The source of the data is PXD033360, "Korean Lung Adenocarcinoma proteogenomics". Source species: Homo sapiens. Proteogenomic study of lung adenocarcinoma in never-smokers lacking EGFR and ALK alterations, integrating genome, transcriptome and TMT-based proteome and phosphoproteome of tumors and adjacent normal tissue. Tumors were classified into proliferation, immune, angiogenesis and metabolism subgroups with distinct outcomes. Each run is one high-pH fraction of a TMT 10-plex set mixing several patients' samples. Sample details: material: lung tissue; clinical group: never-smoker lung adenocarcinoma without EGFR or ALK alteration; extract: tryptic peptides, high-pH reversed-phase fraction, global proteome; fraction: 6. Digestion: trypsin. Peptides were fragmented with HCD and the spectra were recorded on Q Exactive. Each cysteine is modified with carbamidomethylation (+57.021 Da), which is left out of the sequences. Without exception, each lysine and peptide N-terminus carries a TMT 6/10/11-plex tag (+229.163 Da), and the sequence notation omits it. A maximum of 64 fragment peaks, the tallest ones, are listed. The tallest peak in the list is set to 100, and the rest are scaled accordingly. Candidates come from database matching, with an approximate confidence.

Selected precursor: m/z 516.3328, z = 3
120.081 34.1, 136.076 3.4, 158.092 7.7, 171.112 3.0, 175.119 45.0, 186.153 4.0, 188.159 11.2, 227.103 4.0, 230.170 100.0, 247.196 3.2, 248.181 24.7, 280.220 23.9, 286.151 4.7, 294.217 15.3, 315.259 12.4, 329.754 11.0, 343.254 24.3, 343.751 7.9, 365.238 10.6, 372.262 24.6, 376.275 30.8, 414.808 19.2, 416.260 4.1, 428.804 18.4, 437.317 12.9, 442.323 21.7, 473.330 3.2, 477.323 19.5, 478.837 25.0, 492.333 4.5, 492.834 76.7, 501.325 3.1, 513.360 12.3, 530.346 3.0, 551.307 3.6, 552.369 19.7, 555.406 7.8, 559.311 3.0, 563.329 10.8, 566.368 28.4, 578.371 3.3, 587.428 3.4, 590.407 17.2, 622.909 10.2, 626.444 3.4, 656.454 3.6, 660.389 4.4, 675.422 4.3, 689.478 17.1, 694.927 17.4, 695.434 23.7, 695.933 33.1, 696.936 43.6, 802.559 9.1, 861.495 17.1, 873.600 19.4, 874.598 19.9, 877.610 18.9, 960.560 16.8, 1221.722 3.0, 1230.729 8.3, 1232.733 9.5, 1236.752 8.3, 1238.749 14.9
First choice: KVGLQFLQR
Certainty: 0.99
Elemental formula: C66[13C]8H125N17[15N]2O16 | Precursor mass error: +0.3 ppm | Backbone bonds with an ion: 8 of 8 | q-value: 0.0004 | Organism: Homo sapiens | Neutral mass: 1545.977 Da
Fragment annotation: immonium F at 120.081, y1-NH3 at 158.092, y1 at 175.119, tag ion at 230.170, y2-NH3 at 286.151, b1(2+) at 294.217, b2(2+) at 343.751, b3(2+) at 372.262, y3 at 416.260, b4(2+) at 428.804, b5(2+) at 492.834, y4 at 563.329, b6(2+) at 566.368, b1 at 587.428, b7(2+) at 622.909, y7 at 861.495, y8 at 960.560